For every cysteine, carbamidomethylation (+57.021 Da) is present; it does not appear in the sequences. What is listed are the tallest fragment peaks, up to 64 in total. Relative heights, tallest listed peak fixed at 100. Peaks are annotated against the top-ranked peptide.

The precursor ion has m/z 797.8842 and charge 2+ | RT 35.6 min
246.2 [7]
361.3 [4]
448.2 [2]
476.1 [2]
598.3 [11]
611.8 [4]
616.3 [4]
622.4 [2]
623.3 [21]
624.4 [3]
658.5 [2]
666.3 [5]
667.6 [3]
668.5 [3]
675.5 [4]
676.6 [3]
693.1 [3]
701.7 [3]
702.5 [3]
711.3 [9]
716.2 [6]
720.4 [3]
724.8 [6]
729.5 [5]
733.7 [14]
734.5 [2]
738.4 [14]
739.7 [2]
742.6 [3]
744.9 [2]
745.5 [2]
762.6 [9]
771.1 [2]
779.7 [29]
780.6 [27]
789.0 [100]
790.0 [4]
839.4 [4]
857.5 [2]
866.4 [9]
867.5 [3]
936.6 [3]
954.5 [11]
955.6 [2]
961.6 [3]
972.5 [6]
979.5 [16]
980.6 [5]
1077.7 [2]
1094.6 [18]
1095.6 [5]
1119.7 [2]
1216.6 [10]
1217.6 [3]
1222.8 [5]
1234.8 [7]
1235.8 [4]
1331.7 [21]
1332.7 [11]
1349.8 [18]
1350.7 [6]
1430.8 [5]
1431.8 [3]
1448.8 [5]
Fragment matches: 246.2 (y2); 361.3 (y3); 598.3 (b5-H2O); 616.3 (b5); 623.3 (y5); 624.4 (y5 isotope); 711.3 (b6-H2O); 720.4 (y6-H2O); 729.5 (b6); 733.7 (y12 2+); 738.4 (y6); 789.0 (parent-H2O 2+); 839.4 (b7-H2O); 857.5 (b7); 866.4 (y7); 867.5 (y7 isotope); 954.5 (b8-H2O); 961.6 (y8-H2O); 972.5 (b8); 979.5 (y8); 980.6 (y8 isotope); 1077.7 (y9-NH3); 1094.6 (y9); 1095.6 (y9 isotope); 1119.7 (b9); 1216.6 (b10-H2O); 1222.8 (y10); 1234.8 (b10); 1235.8 (b10 isotope); 1331.7 (b11-H2O); 1349.8 (b11); 1350.7 (b11 isotope); 1430.8 (b12-H2O)
Matches:
- ENEKDIKDFDDVK, almost certain
Modified residues: none
Chemical formula: C68H107N17O27
Error: +1.0 ppm
Bond coverage: 10 of 12
Source protein: Amino acid ABC transporter, amino acid-binding protein (NWMN_2313, A0A0H3KAB2)
Protein positions: 127-139
Organism: Staphylococcus aureus
Residues whose order the peaks leave open: N2-E3, V12-K13

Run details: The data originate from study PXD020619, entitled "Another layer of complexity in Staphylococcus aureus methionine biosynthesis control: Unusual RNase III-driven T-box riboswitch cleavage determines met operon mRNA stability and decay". The biological material was derived from Staphylococcus aureus subsp. aureus str. Newman. Conditions of this sample: strain: Newman; material: cells; medium: chemically defined medium without methionine; treatment: methionine addition after methionine deprivation; dose: 10 mM methionine; time: 240 min after methionine addition; method: Orbitrap Elite, label-free. enzyme=trypsin. The fragments were produced by CID. Fragment m/z values are accurate only to about 0.5.